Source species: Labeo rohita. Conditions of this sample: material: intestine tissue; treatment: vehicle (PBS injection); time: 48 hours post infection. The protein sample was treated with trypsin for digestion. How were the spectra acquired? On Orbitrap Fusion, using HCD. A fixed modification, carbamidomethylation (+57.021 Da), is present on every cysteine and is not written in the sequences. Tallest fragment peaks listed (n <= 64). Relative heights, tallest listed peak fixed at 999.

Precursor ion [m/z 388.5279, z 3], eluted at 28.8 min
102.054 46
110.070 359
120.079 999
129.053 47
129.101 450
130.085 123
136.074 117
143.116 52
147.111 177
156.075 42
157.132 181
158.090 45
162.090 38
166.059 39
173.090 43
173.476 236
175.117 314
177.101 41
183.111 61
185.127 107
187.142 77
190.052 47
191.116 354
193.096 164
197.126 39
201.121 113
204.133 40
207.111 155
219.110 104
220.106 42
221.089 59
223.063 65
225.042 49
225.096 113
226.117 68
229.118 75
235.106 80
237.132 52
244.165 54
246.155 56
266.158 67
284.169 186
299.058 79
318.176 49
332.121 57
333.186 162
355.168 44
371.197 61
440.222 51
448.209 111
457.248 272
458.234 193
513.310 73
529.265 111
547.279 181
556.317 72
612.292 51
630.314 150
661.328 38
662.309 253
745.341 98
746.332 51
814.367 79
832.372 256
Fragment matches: [(147.111, "y1 +K"), (284.169, "y2 +H"), (371.197, "y3 +S"), (458.234, "y4 +S"), (529.265, "y5 +A"), (630.314, "y6 +T"), (745.341, "y7 +D"), (832.372, "y8 +S"), (185.127, "b2 +IA"), (129.101, "y1-18"), (130.085, "y1-17"), (266.158, "y2-18"), (177.101, "y3-18(2+)"), (440.222, "y4-18"), (814.367, "y8-18"), (157.132, "a2"), (110.070, "immonium H"), (120.079, "immonium F")]
Shortlist:
1. IAFSDTASSHK (prob. 99%)
Modified residues: none | Error: +0.0 ppm | Bond coverage: 9 of 10 | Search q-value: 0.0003 | Residues whose order the peaks leave open: I1-A2